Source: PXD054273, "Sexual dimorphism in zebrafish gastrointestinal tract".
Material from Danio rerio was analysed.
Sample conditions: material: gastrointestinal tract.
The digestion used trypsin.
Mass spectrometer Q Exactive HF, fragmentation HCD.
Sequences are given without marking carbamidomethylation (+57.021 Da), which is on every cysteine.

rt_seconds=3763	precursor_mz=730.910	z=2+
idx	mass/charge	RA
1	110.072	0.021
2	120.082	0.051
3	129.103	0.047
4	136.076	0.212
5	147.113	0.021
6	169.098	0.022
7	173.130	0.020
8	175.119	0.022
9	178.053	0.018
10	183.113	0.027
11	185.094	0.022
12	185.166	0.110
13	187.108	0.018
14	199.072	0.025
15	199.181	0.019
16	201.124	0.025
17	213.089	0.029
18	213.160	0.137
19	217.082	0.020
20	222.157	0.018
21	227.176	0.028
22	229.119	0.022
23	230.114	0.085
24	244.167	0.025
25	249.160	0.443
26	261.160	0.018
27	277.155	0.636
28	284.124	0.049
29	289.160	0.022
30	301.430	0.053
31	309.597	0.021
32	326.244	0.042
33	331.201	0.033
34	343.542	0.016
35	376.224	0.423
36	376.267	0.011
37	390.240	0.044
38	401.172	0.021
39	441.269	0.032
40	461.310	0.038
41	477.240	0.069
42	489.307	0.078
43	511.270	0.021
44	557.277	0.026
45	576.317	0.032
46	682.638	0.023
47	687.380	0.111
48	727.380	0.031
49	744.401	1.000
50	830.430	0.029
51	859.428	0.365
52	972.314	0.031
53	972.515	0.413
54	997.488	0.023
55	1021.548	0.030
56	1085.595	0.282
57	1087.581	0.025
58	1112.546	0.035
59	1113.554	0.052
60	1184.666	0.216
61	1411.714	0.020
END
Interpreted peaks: no ion series assigned
Candidate peptides: no reliable match